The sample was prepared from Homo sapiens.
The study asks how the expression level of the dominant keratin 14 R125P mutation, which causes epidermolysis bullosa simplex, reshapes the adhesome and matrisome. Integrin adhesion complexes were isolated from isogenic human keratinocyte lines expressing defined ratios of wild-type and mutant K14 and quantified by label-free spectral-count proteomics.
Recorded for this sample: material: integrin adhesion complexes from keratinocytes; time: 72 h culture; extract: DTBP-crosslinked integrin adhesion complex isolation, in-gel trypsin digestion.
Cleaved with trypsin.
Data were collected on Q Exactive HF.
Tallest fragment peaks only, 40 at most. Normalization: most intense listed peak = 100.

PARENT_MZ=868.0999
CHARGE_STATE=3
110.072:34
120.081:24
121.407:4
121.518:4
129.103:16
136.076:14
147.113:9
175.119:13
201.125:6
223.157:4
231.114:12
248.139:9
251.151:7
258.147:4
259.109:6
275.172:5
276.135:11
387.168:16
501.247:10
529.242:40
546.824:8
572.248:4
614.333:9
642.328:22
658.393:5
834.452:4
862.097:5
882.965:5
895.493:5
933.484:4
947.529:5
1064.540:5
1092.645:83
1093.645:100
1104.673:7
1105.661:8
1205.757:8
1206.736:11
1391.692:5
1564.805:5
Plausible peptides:
- QFQADFTSLSDQ(deam)EPLHVAQALQK: 75%
Precursor neutral mass: 2601.278 Da
Marked peaks: H immonium = 110.07 | F immonium = 120.08 | b3-17 = 387.17 | y1-18 = 129.10 | b2 = 276.14 | y1 = 147.11 | a2 = 248.14 | y10 = 1104.67 | b2-17 = 259.11 | p-18^3+ = 862.10 | y14 = 1564.81 | y6 = 658.39 | y16^2+ = 882.97 | y19^2+ = 1064.54 | y2 = 275.17 | y2-17 = 258.15 | y17^2+ = 933.48 | b5-18 = 572.25